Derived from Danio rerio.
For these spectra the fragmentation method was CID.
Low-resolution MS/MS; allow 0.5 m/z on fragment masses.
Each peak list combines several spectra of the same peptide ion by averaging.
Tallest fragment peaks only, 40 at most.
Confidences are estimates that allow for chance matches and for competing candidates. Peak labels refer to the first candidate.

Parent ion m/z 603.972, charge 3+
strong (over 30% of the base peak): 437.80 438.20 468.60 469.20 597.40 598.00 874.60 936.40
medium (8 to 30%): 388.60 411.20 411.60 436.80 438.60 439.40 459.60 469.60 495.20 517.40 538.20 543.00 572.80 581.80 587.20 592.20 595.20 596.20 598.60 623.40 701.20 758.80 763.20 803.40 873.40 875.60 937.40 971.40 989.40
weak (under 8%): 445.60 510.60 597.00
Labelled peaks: y8 at 874.60 | y8++ at 437.80 | y9 +D at 989.40 | y9++ at 495.20 | b5 at 623.40 | b7++ +PT at 411.20 | b8 +D at 936.40 | b8++ at 468.60 | b9++ +P at 517.40 | b14++ at 758.80 | b7-H2O at 803.40 | precursor-H2O+++ at 598.00 | y8 isotope at 875.60 | b8 isotope at 937.40
Ranking: {"LEHENPTDPSSPLVFK": 0.90}
Chemical formula: C81H124N20O27
Calculated monoisotopic mass: 1808.8945 Da
Backbone bonds with an ion: 5 of 15
Organism: Danio rerio